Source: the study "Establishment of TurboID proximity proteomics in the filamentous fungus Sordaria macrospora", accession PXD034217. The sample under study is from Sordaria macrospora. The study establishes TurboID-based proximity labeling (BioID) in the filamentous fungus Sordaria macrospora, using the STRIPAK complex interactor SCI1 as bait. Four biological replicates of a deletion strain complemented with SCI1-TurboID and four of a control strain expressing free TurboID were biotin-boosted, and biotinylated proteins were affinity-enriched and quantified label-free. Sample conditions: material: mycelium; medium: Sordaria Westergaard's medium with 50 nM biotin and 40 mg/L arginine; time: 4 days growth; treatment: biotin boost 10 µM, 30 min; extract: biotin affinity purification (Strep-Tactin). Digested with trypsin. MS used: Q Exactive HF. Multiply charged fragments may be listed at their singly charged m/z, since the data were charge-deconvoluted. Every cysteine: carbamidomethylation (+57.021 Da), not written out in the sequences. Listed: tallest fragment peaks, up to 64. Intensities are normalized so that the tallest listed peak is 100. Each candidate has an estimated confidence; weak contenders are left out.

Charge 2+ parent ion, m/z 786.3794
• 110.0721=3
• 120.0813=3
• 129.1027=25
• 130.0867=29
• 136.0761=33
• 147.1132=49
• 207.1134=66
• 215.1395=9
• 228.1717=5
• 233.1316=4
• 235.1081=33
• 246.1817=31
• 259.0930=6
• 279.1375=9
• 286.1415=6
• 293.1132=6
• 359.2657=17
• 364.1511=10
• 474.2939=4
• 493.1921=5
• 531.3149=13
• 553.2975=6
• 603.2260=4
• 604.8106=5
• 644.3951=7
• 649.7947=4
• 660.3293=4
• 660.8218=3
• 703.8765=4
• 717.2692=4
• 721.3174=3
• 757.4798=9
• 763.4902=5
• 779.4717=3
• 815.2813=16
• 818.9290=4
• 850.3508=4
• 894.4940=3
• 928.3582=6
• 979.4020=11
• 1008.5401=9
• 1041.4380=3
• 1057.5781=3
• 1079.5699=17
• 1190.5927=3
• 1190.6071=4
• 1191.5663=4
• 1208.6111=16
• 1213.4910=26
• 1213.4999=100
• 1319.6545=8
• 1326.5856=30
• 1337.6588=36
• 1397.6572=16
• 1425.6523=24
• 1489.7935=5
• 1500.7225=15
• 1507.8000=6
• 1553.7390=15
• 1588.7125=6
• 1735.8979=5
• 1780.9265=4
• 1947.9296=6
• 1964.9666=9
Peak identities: 147.1132 = y1, 246.1817 = y2, 359.2657 = y3, 474.2939 = y4, 531.3149 = y5, 644.3951 = y6, 757.4798 = y7, 894.4940 = y8, 1008.5401 = y9, 1079.5699 = y10, 1208.6111 = y11, 604.8106 = y11²⁺, 1337.6588 = y12, 1500.7225 = y13, 235.1081 = b2, 364.1511 = b3, 493.1921 = b4, 815.2813 = b7, 928.3582 = b8, 1213.4999 = b11, 1326.5856 = b12, 1425.6523 = b13, 129.1027 = y1-H2O, 130.0867 = y1-NH3, 228.1717 = y2-H2O, 1190.6071 = y11-H2O, 1319.6545 = y12-H2O, 660.3293 = y12-H2O²⁺, 660.8218 = y12-NH3²⁺, 207.1134 = a2, 1397.6572 = a13, 259.0930 = internal-EE, 286.1415 = internal-LGD, 293.1132 = internal-YE, 136.0761 = immonium Y
Peptide call: AYEEANDLLGDIVK with a sodium ion in place of a proton (+21.982 Da) (unlocalised)
Estimated probability: 90%
Other possibilities: none
Protein: Pyruvate carboxylase (SMACR_05967, A0A8S8ZUM7) | Residues: 863-876 | Neutral mass: 1570.744 Da